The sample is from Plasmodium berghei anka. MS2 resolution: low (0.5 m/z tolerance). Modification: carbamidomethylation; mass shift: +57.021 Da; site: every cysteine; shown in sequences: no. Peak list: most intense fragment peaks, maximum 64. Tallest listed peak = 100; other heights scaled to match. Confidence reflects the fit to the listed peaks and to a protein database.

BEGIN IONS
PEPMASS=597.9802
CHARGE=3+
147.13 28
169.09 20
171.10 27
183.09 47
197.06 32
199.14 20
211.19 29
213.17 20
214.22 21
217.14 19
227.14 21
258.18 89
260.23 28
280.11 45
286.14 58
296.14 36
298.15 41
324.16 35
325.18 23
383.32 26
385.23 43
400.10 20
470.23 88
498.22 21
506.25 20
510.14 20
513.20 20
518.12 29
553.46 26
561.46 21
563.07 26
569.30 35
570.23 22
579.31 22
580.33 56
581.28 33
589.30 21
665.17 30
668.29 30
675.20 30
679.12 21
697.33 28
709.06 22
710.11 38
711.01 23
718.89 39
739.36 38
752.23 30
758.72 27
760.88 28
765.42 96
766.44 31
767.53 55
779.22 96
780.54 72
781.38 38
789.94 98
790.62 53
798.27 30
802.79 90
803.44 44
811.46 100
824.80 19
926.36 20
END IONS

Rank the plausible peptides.
HCYGFNFTPVVPILK (firm)

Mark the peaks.
y1 (147.13); y2 (260.23); b2 (298.15); y7++ (383.32); y4 (470.23); b4 (518.12); y5 (569.30); b5 (665.17); y6 (668.29); b12++ (710.11); y7 (765.42); y7 13C (766.44); b6 (779.22); b7 (926.36)

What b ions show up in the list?
b2, b4, b5, b6, b7 and b12.